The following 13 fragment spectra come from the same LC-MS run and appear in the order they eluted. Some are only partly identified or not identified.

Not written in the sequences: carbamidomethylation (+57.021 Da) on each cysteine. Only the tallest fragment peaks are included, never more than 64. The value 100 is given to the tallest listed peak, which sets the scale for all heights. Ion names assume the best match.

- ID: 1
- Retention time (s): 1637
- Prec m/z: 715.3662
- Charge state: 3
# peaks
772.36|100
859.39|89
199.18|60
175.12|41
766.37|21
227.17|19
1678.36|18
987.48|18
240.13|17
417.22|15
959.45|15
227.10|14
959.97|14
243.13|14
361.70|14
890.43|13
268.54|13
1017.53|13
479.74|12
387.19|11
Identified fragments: y6 at 772.36, y7 at 859.39, a2 at 199.18, y1 at 175.12, y13^2+ at 766.37, b2 at 227.17, y8 at 987.48, y3 at 417.22, y16^2+ at 959.45, int(PE) at 227.10, int(IE) at 243.13, int(EKE) at 387.19
Peptide matches:
#1 LIEKESQESLKSPEENQR (prob. 0.90)

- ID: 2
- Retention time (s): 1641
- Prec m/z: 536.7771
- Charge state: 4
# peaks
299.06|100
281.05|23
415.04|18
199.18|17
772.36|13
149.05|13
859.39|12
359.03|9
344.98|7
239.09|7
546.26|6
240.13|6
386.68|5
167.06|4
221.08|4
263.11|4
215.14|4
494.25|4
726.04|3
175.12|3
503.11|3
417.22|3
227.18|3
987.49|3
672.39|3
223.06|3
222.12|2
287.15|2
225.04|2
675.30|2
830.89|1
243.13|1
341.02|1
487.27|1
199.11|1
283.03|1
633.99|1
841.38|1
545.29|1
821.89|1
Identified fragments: a2 at 199.18, y6 at 772.36, y7 at 859.39, y4 at 546.26, y6^2+ at 386.68, y8^2+ at 494.25, y1 at 175.12, y3 at 417.22, b2 at 227.18, y8 at 987.49, y5 at 675.30, y14^2+ at 830.89, y7-H2O at 841.38, y14-H2O^2+ at 821.89
Peptide matches:
#1 LIEKESQESLKSPEENQR (prob. 0.99)

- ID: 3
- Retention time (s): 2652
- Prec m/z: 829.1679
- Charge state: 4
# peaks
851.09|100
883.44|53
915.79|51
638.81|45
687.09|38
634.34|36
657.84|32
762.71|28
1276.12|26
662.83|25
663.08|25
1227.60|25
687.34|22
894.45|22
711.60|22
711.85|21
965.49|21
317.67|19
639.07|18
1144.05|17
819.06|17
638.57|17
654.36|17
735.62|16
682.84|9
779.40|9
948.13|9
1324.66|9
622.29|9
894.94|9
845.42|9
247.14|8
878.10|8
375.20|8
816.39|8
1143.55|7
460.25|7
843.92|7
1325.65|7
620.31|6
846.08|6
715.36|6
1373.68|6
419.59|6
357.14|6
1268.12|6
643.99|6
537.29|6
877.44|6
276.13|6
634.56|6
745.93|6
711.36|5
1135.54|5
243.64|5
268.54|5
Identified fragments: y25^3+ at 851.09, y26^3+ at 883.44, y27^3+ at 915.79, y5 at 634.34, y12^2+ at 657.84, y22^3+ at 762.71, y25^2+ at 1276.12, y24^2+ at 1227.60, y16^2+ at 894.45, y18^2+ at 965.49, y5^2+ at 317.67, y22^2+ M+1 at 1144.05, y29^4+ at 735.62, y14^2+ at 779.40, y28^3+ at 948.13, y26^2+ at 1324.66, b2 at 247.14, b3 at 375.20, y22^2+ at 1143.55, int(PPPPA) at 460.25, y15^2+ at 843.92, y17^3+ at 620.31, y13^2+ at 715.36, int(PSGD) at 357.14, b26-NH3^2+ at 1268.12, y18^3+ at 643.99, y4 at 537.29, int(FQ) at 276.13
Peptide matches:
#1 VFQPPPPPPAPSGDAATEKDRGPGGQQPPQHR (prob. 0.99)

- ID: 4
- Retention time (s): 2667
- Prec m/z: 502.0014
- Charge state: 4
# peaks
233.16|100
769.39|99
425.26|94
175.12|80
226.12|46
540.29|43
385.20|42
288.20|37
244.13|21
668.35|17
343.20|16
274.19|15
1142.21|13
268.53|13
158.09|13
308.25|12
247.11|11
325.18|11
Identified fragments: a2 at 233.16, y6 at 769.39, y3 at 425.26, y1 at 175.12, y4 at 540.29, y6^2+ at 385.20, y2 at 288.20, b4-NH3^2+ at 244.13, y5 at 668.35, int(DKV) at 343.20, y1-NH3 at 158.09
Peptide matches:
#1 FIDKVCTESGVTQDHIR (prob. 0.90)

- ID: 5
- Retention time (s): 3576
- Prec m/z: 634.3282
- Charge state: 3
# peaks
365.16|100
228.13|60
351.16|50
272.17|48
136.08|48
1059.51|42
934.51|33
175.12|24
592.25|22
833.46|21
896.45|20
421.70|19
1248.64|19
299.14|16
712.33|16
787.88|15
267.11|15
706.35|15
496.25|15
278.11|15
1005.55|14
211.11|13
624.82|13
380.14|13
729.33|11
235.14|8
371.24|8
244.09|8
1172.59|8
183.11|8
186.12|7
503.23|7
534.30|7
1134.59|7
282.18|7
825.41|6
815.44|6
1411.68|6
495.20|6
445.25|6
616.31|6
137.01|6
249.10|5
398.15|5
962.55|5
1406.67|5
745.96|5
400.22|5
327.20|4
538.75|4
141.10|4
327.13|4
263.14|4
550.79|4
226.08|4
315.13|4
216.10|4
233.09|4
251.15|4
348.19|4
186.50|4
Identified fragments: b2 at 228.13, y2 at 272.17, Y immonium at 136.08, y8 at 934.51, y1 at 175.12, y7 at 833.46, y11 at 1248.64, int(YY-CO) at 299.14, y13^2+ at 787.88, y12^2+ at 706.35, int(YN) at 278.11, y9 at 1005.55, b2-NH3 at 211.11, y11^2+ at 624.82, int(VY-CO) at 235.14, y3 at 371.24, int(NE) at 244.09, y3^2+ at 186.12, y4 at 534.30, y10 at 1134.59, y12 at 1411.68, y11-NH3^2+ at 616.31, b3 at 327.20, int(YY) at 327.13, int(VY) at 263.14, int(NE-H2O) at 226.08, int(NEA) at 315.13, int(NE-CO) at 216.10
Peptide matches:
#1 INVYYNEATGNKYVPR (prob. 0.90)

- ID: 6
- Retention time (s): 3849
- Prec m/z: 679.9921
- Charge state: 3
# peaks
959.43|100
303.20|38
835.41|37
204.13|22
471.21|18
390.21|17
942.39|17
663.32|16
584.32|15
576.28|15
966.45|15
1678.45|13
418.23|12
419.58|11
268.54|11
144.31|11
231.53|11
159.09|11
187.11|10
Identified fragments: b8 at 959.43, y3 at 303.20, y8 at 835.41, y2 at 204.13, b8-H2O^2+ at 471.21, b8-NH3 at 942.39, b5 at 584.32, y9 at 966.45, y4 at 418.23, y2-NH3 at 187.11
Peptide matches:
#1 QLRADMEDLMSSKDDVGK (prob. 0.90)

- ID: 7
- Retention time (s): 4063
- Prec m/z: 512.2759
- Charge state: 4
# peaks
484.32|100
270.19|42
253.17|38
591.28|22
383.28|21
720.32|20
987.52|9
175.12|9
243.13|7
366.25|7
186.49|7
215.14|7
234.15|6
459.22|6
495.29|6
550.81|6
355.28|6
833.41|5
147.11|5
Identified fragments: y5 at 591.28, y6 at 720.32, b8 at 987.52, y2 at 234.15, y4-NH3 at 459.22, b9^2+ at 550.81, y7 at 833.41, y1 at 147.11
Peptide matches:
#1 IKKMEEEVLLLEDQNSK (prob. 0.90)

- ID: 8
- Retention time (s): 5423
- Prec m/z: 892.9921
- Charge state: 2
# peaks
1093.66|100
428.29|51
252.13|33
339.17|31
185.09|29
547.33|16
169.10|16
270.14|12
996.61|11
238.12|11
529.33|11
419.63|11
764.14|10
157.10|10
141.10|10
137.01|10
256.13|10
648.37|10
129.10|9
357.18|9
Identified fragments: y11 at 1093.66, y4 at 428.29, int(PAT-H2O) at 252.13, b4-H2O at 339.17, b2 at 185.09, y11^2+ at 547.33, int(PA) at 169.10, int(PAT) at 270.14, y10 at 996.61, b3-H2O at 238.12, y5 at 529.33, a2 at 157.10, int(PA-CO) at 141.10, b3 at 256.13, y1-H2O at 129.10, b4 at 357.18
Peptide matches:
#1 SPATFTSPPIGTVTPALK (prob. 0.90)

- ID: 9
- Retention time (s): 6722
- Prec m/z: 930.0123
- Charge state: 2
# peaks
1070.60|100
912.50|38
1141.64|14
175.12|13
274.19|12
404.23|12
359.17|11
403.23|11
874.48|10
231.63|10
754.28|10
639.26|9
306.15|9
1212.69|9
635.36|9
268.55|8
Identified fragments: y10 at 1070.60, y11 at 1141.64, y1 at 175.12, y8 at 874.48, int(SFA) at 306.15, y12 at 1212.69
Peptide matches:
#1 ILDSFAAAPVPMSTAVLR (prob. 0.90)

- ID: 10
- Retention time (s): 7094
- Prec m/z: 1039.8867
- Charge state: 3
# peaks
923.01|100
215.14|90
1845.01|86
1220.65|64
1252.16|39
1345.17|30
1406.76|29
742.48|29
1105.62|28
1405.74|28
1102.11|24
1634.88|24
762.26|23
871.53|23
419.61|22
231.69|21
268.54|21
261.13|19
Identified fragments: y16^2+ at 923.01, b2 at 215.14, y16 at 1845.01, y10 at 1220.65, y24^2+ at 1252.16, y26^2+ at 1345.17, y12 M+1 at 1406.76, y6 at 742.48, y9 at 1105.62, y12 at 1405.74, y20^2+ at 1102.11, y14 at 1634.88, y7 at 871.53
Peptide matches:
#1 TLLTGEGGGESTGLPLTQGKDAYELEVLLR (prob. 0.90)

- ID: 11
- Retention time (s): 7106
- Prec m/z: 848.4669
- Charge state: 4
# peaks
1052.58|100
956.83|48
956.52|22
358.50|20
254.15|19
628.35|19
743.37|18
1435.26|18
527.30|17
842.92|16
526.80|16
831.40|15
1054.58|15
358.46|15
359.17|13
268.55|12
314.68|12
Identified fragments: y9 at 1052.58, y25^3+ at 956.52, y5 at 628.35, y6 at 743.37, y4 at 527.30, y9^2+ at 526.80, y18^2+ at 1054.58, int(PNF) at 359.17, y5^2+ at 314.68
Peptide matches:
#1 ISLPLPNFSSLNLRETNLESLPLVDTHSKR (prob. 0.60)
#2 anything else (prob. 0.40)

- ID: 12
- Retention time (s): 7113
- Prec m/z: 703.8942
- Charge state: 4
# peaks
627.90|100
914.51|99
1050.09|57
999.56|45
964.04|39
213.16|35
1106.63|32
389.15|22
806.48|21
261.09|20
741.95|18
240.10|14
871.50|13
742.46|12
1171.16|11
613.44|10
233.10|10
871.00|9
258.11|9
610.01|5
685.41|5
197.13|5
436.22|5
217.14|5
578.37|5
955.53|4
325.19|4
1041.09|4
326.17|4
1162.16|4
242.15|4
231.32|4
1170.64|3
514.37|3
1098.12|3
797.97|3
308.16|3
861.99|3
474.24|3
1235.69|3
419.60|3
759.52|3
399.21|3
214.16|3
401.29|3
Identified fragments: y10^2+ at 627.90, y15^2+ at 914.51, y18^2+ at 1050.09, y17^2+ at 999.56, y16^2+ at 964.04, b2 at 213.16, y19^2+ at 1106.63, int(MEQ) at 389.15, y13^2+ at 806.48, int(ME) at 261.09, y12^2+ at 741.95, int(EQ-H2O) at 240.10, y14^2+ M+1 at 871.50, y5 at 613.44, int(ME-CO) at 233.10, y14^2+ at 871.00, int(EQ) at 258.11, y15^3+ at 610.01, y11^2+ at 685.41, y9^2+ at 578.37, y16-NH3^2+ at 955.53, y18-H2O^2+ at 1041.09, y20-NH3^2+ at 1162.16, int(QL) at 242.15, y4 at 514.37, y19-NH3^2+ at 1098.12, y13-NH3^2+ at 797.97, y14-H2O^2+ at 861.99, y3 at 401.29
Peptide matches:
#1 VLMEQLTAVSEELDVRKEEVLILR (prob. 0.99)

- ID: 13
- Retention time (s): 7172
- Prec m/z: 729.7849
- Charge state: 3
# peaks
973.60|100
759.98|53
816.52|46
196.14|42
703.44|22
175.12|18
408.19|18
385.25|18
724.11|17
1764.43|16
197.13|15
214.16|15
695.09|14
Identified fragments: y19^2+ at 973.60, y14^2+ at 759.98, y15^2+ at 816.52, y13^2+ at 703.44, y1 at 175.12, y3 at 385.25, p-NH3^3+ at 724.11, int(VP) at 197.13, a2 at 214.16
Peptide matches:
#1 QLGSGLLLVTGPLALNRVPLR (prob. 0.90)

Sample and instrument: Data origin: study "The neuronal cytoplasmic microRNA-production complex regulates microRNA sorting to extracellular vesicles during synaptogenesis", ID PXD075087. Organism: Rattus norvegicus. Proteomics of TRBP immunoprecipitates from rat primary neurons at 7 days in vitro, to find TRBP-interacting RNA-binding proteins. The study links TRBP to microRNA sorting into extracellular vesicles. Only TRBP immunoprecipitation runs are shown here. The sample: material: primary embryonic neurons; time: 7 days in vitro; treatment: TRBP antibody immunoprecipitation. Proteins were subjected to digestion with trypsin. Analysis was carried out on Q Exactive Plus.